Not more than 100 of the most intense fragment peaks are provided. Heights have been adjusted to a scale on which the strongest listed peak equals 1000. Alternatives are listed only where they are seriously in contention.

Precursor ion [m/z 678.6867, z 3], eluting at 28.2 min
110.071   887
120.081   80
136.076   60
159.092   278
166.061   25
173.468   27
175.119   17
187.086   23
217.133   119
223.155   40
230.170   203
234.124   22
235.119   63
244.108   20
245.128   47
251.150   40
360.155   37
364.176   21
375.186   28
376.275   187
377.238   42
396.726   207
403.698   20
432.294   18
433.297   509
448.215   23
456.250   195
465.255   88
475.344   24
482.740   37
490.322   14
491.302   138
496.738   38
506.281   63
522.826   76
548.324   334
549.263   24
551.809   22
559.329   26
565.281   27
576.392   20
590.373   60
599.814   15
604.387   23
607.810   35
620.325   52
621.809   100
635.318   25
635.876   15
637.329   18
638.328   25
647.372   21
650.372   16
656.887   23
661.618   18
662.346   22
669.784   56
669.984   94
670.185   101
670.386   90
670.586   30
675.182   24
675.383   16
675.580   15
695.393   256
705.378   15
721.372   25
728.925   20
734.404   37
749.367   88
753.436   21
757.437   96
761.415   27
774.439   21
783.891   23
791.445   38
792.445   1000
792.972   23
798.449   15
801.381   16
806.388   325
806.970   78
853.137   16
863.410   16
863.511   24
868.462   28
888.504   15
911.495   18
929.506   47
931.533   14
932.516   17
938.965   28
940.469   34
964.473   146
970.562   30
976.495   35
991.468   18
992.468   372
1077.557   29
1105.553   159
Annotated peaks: 792.445 is y5 | 110.071 is imm. H | 433.297 is y2 | 992.468 is b6 | 548.324 is y3 | 806.388 is b5 | 159.092 is imm. W | 695.393 is y4 | 396.726 is y5++ | 230.170 is cleaved tag | 456.250 is y6-H2O++ | 376.275 is y1 | 1105.553 is b7 | 964.473 is a6 | 217.133 is internal PF-CO | 621.809 is b8++ | 465.255 is y6++ | 749.367 is b4 | 120.081 is imm. F | 506.281 is b2 | 235.119 is internal HP | 620.325 is b3 | 245.128 is internal PF | 929.506 is y6 | 377.238 is b1 | 223.155 is internal LH-CO | 251.150 is internal LH | 360.155 is internal PFD | 1077.557 is a7 | 721.372 is a4 | 774.439 is y5-H2O | 244.108 is internal GW | 911.495 is y6-H2O | 801.381 is b11++
Ranking: {"[TMT6plex]-FENEGWLHPFDGK[TMT6plex]": 0.99}
Chemical formula: C90[13C]8H138N20[15N]2O25; Theoretical neutral mass: 2033.0413 Da; Matched intensity: 74%; Bonds covered: 12 of 12; Source protein: Peptidyl-tRNA hydrolase-like protein (CTHT_0015900, G0S241); Location: 251-263; Observed mass: 2033.038 Da

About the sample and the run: Taxonomy: Thermochaetoides thermophila. Sample conditions: strain: CGMCC 3.17990; material: mycelium; medium: CCM medium; time: 3 days growth; temperature: 30, 50 and 55 °C mixed in one TMT set; fraction: 1. Digestion enzyme: trypsin. Instrument: Q Exactive Plus, HCD.